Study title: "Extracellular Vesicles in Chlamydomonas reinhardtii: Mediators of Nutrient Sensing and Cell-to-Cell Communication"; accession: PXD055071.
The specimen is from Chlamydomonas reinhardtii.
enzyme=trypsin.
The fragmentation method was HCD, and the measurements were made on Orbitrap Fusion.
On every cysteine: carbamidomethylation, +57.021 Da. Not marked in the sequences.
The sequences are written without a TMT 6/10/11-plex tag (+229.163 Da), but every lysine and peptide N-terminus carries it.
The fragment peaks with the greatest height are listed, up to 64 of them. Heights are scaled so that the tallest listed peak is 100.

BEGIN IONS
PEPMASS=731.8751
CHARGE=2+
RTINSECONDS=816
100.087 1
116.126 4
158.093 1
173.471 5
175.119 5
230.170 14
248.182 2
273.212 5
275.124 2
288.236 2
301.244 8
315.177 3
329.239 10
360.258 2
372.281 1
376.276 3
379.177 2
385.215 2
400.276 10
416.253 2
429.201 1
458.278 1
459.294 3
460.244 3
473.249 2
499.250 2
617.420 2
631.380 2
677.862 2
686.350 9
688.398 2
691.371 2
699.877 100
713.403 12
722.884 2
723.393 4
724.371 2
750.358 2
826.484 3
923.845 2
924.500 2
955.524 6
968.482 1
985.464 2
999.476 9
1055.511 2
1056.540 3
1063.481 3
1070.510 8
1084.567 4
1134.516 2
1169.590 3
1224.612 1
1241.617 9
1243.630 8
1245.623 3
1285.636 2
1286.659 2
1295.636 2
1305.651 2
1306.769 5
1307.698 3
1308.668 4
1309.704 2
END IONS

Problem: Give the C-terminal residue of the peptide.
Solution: R, that is, arginine.

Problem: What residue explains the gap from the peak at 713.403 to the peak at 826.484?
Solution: The gap comes to 113.081. The residue that fits is leucine or isoleucine (L/I), residue mass 113.084.

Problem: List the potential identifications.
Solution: VAPTDIEEGM[Oxidation]R, 99%

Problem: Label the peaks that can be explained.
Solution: precursor-CH4SO^2+ at 699.877, cleaved tag at 230.170, b5 at 713.403, b1 at 329.239, b2 at 400.276, y9-CH4SO at 999.476, y6-CH4SO at 686.350, a1 at 301.244, y10-CH4SO at 1070.510, b7 at 955.524, y1 at 175.119, b8 at 1084.567, b6 at 826.484, y3-CH4SO at 315.177, y9 at 1063.481, y6 at 750.358, y3 at 379.177, y10 at 1134.516, a2 at 372.281, internal-IEEG at 429.201, y1-NH3 at 158.093